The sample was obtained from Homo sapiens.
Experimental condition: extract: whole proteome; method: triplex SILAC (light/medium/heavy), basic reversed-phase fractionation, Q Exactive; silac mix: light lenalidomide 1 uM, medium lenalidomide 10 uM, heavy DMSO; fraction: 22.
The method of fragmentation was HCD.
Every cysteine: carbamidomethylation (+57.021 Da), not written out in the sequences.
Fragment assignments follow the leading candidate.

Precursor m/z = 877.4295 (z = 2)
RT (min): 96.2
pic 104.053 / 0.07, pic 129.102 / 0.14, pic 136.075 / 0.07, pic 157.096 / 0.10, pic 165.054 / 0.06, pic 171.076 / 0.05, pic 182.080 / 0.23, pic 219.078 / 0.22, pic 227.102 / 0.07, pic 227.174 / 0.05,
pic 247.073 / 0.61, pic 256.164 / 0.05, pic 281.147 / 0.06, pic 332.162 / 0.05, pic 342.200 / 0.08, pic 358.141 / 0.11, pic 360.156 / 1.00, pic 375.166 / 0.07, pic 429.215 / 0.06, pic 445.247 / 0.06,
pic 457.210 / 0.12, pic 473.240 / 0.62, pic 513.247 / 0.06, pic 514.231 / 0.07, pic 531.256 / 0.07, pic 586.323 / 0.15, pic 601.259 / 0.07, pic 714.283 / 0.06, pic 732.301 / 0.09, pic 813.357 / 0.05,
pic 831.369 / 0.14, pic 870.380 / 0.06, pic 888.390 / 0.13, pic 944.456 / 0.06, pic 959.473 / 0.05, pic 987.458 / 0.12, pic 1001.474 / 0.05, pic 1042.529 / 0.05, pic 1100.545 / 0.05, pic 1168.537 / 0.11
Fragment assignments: 182.08 [y1+], 281.15 [y2+], 1168.54 [y11+], 247.07 [b2+], 360.16 [b3+], 473.24 [b4+], 586.32 [b5+], 1042.53 [b9+], 219.08 [a2+], 332.16 [a3+], 445.25 [a4+], 129.10 [internal-VG-CO], 157.10 [internal-VG], 227.10 [internal-PE], 227.17 [internal-II], 256.16 [internal-VGV], 358.14 [internal-PEM], 375.17 [internal-MVGS], 457.21 [internal-PEMV], 514.23 [internal-PEMVG], 601.26 [internal-PEMVGS], 104.05 [imm. M], 136.08 [imm. Y]
Suggested sequence: DMIILPEMVGSMVGVY - 90%
Elemental formula: C78H128N16O23S3 | Matched intensity: 77% | Backbone bonds with an ion: 7 of 15 | Protein match: Small ribosomal subunit protein uS19 (RPS15, P62841) | Species: Homo sapiens | Precursor neutral mass: 1752.844 Da | Order not fixed by the main ion series: D1-M2, P6-V9, G10-G14